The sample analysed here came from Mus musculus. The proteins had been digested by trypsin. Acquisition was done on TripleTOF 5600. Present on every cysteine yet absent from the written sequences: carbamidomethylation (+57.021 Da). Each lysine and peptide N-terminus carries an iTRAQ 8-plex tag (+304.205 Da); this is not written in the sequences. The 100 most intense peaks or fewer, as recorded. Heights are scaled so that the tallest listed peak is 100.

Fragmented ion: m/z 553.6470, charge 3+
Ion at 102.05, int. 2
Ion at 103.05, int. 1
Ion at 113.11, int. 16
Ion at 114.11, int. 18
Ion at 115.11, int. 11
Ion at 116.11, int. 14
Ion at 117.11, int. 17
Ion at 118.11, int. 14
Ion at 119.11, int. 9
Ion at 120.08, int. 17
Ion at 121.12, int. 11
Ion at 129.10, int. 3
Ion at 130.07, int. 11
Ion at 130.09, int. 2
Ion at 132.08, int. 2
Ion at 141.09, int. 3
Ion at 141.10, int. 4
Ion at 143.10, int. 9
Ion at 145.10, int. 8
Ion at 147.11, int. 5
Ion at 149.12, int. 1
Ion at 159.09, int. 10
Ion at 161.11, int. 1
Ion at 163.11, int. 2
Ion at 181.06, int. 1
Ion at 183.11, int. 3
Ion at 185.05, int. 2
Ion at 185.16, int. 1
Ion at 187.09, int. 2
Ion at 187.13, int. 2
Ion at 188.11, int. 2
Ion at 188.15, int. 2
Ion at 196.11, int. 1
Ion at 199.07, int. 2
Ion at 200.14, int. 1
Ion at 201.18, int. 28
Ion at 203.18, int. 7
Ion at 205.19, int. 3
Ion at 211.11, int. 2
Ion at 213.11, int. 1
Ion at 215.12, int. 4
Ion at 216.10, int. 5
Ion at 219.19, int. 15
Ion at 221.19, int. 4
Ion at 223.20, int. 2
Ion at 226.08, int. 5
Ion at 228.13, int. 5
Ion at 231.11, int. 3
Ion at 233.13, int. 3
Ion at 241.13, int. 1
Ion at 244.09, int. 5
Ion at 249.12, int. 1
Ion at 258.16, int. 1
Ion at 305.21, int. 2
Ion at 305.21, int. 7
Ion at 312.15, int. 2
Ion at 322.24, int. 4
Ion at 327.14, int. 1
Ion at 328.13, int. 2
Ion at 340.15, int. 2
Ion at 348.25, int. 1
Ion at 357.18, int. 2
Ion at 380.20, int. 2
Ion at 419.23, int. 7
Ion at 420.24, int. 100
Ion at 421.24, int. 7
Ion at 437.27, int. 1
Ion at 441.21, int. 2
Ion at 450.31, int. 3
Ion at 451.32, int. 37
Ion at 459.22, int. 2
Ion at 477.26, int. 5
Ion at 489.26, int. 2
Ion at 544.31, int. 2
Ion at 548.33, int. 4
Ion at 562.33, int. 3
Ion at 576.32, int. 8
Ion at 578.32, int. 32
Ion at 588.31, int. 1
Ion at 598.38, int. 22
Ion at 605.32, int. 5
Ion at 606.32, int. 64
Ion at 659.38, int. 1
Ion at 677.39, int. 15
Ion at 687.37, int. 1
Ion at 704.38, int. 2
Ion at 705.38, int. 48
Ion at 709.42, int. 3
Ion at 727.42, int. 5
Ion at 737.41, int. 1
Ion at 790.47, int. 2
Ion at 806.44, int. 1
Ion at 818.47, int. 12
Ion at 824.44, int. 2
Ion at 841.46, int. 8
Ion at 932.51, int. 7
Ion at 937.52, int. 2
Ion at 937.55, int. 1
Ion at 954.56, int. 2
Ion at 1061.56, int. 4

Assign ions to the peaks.
- 451.32: y_1 +K
- 598.38: y_2 +F
- 727.42: y_3 +E
- 841.46: y_4 +N
- 954.56: y_5 +L
- 420.24: b_1 +D
- 606.32: b_2 +W
- 705.38: b_3 +V
- 818.47: b_4 +L
- 932.51: b_5 +N
- 1061.56: b_6 +E
- 709.42: y_3-H2O
- 824.44: y_4-NH3
- 937.52: y_5-NH3
- 588.31: b_2-H2O
- 687.37: b_3-H2O
- 578.32: a_2
- 677.39: a_3
- 790.47: a_4
- 216.10: internal-NE-CO
- 226.08: internal-NE-H2O
- 228.13: internal-LN
- 244.09: internal-NE
- 102.05: immonium E
- 159.09: immonium W
- 305.21: intact tag
- 113.11: tag reporter
- 114.11: tag reporter
- 115.11: tag reporter
- 116.11: tag reporter
- 117.11: tag reporter
- 118.11: tag reporter
- 119.11: tag reporter
- 121.12: tag reporter
- 421.24: b_1 M+1

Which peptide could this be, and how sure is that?
DWVLNEFK, probability 99%

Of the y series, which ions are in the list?
y1, y2, y3, y4 and y5.